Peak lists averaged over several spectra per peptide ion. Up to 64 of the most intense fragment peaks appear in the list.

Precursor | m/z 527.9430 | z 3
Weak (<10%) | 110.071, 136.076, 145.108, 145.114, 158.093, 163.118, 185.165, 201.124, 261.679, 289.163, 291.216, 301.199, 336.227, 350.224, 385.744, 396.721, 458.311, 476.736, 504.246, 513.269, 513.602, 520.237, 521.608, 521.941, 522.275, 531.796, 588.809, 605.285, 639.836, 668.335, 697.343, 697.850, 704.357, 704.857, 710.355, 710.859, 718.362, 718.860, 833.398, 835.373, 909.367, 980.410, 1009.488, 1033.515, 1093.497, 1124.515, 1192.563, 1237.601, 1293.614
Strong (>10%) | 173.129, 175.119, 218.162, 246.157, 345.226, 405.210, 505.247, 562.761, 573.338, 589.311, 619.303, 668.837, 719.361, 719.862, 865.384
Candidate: (itraq4)-TVIDGC(cam)K(itraq4)DTER, probability 0.99
Chemical formula: C59[13C]6H112N18[15N]2O23S
Marked peaks: 505.247 [y7++]; 175.119 [y1+]; 405.210 [y3+]; 573.338 [b4+]; 668.837 [y10++]; 619.303 [y9++]; 589.311 [b8++]; 345.226 [b2+]; 246.157 [b1+]; 562.761 [y8++]; 218.162 [a1+]; 145.108 [cleaved tag]; 522.275 [p-H2O+++ M+1]; 1124.515 [y8+]; 521.941 [p-H2O+++]; 605.285 [int DGC(cam)K(itraq4)]; 458.311 [b3+]; 704.857 [b10++ M+1]; 520.237 [y4+]; 1237.601 [y9+]; 1009.488 [y7+]; 704.357 [b10++]; 158.093 [y1-NH3+]; 531.796 [b7++]; 396.721 [y5++]; 476.736 [y6++]; 639.836 [b9++]

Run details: Sample origin: Plasmodium falciparum. Fragmentation mode: HCD.